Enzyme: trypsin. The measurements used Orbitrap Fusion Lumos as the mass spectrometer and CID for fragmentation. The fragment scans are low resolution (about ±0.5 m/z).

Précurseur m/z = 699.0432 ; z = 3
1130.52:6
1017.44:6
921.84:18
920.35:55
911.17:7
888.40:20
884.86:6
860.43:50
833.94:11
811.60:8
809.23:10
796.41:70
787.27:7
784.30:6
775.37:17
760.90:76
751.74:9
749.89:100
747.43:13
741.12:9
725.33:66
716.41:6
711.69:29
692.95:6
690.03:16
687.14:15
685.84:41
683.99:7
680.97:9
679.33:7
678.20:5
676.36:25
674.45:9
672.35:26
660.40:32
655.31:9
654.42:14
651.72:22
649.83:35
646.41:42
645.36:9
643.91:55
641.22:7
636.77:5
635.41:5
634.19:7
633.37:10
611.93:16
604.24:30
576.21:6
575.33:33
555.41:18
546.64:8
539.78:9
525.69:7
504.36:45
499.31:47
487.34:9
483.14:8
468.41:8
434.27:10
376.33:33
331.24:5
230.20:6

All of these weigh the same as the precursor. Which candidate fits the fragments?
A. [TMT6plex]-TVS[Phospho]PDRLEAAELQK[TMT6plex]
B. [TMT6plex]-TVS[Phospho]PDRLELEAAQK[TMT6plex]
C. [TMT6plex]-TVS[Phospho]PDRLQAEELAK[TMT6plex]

B fits best.

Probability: 98%
Ions assigned: y1 (376.33), y2 (504.36), y3 (575.33), y4 (646.41), y5 (775.37), y6 (888.40), y7 (1017.44), y8 (1130.52), y9^2 (643.91), y11^2 (749.89), b1 (331.24), b5 (809.23), b6^2 (483.14), b7^2 (539.78), b8^2 (604.24), b10^2 (725.33), b11^2 (760.90), b12^2 (796.41), b13^2 (860.43), y2-NH3 (487.34), y11-H2O^2 (741.12), y12-H3PO4^2 (784.30), b3-H3PO4 (499.31), b6-H3PO4^2 (434.27), b8-H3PO4^2 (555.41), b9-H3PO4^2 (611.93), b10-H2O^2 (716.41), b12-H3PO4^2 (747.43), b13-H3PO4^2 (811.60), b10-H3PO4^2 or b4-H2O (676.36), y3+i (576.21)